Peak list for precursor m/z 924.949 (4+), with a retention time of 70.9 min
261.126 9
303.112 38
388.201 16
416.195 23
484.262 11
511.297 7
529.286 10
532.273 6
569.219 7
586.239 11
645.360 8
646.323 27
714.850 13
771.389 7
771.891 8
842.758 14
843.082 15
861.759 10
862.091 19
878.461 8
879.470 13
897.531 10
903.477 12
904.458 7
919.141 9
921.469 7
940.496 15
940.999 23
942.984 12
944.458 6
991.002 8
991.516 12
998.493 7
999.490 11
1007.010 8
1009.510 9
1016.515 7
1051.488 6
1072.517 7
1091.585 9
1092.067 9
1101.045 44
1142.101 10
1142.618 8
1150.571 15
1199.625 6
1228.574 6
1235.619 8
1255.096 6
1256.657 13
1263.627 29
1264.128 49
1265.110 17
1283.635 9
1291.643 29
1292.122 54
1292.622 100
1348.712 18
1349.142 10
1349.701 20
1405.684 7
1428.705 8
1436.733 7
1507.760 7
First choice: GMNLLGGDENLGPEVGMQETLLHPGEEPRDGGHLK, probability 99%
Modified residues: none | Formula: C156H250N46O54S2 | Share of listed intensity explained: 63% | Cleavages seen: 17 of 34 | Organism: Mus musculus | Stretches of unproven order: G1-N3, G6-E9, N10-L11, P13-E14, T20-L21, P24-E27, P28-D30, G31-K35
Ions assigned:
- 1292.622: y24++ isotope
- 1292.122: y24++
- 1264.128: y23++ isotope
- 1101.045: y20++
- 303.112: b3
- 1291.643: y12
- 1263.627: y23++
- 646.323: y12++
- 416.195: b4
- 862.091: y24+++ isotope
- 388.201: a4
- 1150.571: y21++
- 842.758: y23+++
- 714.850: y13++
- 879.470: y8
- 942.984: y17++
- 529.286: b5
- 861.759: y24+++
- 1283.635: y24-NH3++
- 771.891: y14++ isotope
- 878.461: y16++
- 1428.705: y13
- 1007.010: y18++
- 511.297: y5
- 771.389: y14++
- 998.493: y18-NH3++
- 1072.517: y19++
- 1405.684: y26++
- 1255.096: y23-NH3++

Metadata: Organism: Mus musculus. Sample conditions: strain: NRAS-mutated mouse melanoma cells; material: cultured melanoma cells; medium: HAM F-12 with 10% fetal bovine serum; extract: anti-ARAF immunoprecipitation, on-bead tryptic digest. Proteins were cut into peptides with trypsin. How were the spectra acquired? On Q Exactive HF-X, using HCD.